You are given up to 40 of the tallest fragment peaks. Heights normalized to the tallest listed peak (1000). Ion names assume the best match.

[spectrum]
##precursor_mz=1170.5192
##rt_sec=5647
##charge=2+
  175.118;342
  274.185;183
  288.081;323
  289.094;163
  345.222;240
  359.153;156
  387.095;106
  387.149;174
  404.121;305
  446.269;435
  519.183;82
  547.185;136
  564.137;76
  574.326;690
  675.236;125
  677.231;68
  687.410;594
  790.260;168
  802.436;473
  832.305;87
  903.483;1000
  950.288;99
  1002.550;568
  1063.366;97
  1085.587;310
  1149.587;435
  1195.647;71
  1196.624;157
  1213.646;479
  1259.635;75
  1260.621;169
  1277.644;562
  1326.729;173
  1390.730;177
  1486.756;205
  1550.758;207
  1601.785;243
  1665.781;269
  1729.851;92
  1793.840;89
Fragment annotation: y1 at 175.118; y2 at 274.185; y3 at 345.222; y4 at 446.269; y5 at 574.326; y6 at 687.410; y7 at 802.436; y8 at 903.483; y9 at 1002.550; y10 at 1149.587; y11 at 1277.644; y12 at 1390.730; b9 at 950.288; b10 at 1063.366; y10-CH4SO at 1085.587; y11-CH4SO at 1213.646; y11-H2O at 1259.635; y11-NH3 at 1260.621; y12-CH4SO at 1326.729
Putative peptide: DNGDVCQDCIQM(ox)VTDIQTAVR
P(correct): 0.99
Next best: none in contention
Molecular formula: C92H154N28O37S3; Calculated monoisotopic mass: 2339.0192 Da; Intensity explained: 68%; Protein match: Prosaposin (PSAP, P07602); Residues: 193-213; Observed mass: 2339.024 Da; Stretches of unproven order: D1-C9

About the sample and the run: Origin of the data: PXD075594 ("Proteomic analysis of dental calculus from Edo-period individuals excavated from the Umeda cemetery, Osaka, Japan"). The sample was sourced from Homo sapiens. Palaeoproteomic analysis of dental calculus from premodern commoners buried in an urban cemetery, used to identify dietary proteins and assess the accessibility of food items. Calculus from each individual was extracted separately, and EDTA and pellet fractions were analysed by LC-MS/MS alongside bone collagen stable isotope analysis. enzyme=trypsin. Instrument: Q Exactive Plus; fragmentation: HCD.